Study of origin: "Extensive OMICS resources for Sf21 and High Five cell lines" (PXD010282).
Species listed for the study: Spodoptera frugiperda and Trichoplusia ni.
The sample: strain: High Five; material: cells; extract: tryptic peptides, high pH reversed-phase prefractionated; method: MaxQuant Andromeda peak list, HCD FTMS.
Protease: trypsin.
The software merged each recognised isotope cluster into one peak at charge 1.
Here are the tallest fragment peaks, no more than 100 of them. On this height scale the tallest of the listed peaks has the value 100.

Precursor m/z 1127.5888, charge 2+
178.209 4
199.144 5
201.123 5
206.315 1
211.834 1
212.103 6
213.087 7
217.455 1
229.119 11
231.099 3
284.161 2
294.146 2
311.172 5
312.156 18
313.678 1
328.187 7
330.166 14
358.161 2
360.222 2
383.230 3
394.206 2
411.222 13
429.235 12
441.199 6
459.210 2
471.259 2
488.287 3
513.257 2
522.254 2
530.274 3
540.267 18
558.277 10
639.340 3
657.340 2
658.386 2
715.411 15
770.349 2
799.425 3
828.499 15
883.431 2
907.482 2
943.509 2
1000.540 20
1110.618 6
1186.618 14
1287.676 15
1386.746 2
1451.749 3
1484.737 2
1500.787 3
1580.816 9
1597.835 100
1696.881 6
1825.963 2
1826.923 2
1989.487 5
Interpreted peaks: 360.222 [y3+ +NVK], 488.287 [y4+ +Q], 658.386 [y6+ +GL], 715.411 [y7+ +G], 828.499 [y8+ +I], 943.509 [y9+ +D], 1000.540 [y10+ +G], 1186.618 [y11+ +W], 1287.676 [y12+ +T], 1386.746 [y13+ +V], 1500.787 [y14+ +N], 1597.835 [y15+ +P], 799.425 [y15++], 1696.881 [y16+ +V], 1825.963 [y17+ +E], 231.099 [b2+ +ET], 330.166 [b3+ +V], 429.235 [b4+ +V], 558.277 [b5+ +E], 657.340 [b6+ +V], 471.259 [y4-NH3+], 1580.816 [y15-NH3+], 213.087 [b2-H2O+], 312.156 [b3-H2O+], 411.222 [b4-H2O+], 540.267 [b5-H2O+], 639.340 [b6-H2O+], 199.144 [int. VV], 201.123 [int. TV], 212.103 [int. PN], 229.119 [int. VE], 311.172 [int. VPN], 328.187 [int. VVE]
Proposed sequence: ETVVEVPNVTWGDIGGLQNVK (confident)
Modified residues: none
Chemical formula: C100H160N26O33
Calculated mass: 2253.1641 Da
Precursor error: -0.5 ppm
Intensity explained: 86%
Residues the ladder does not order: E1-T2, G16-L17, N19-K21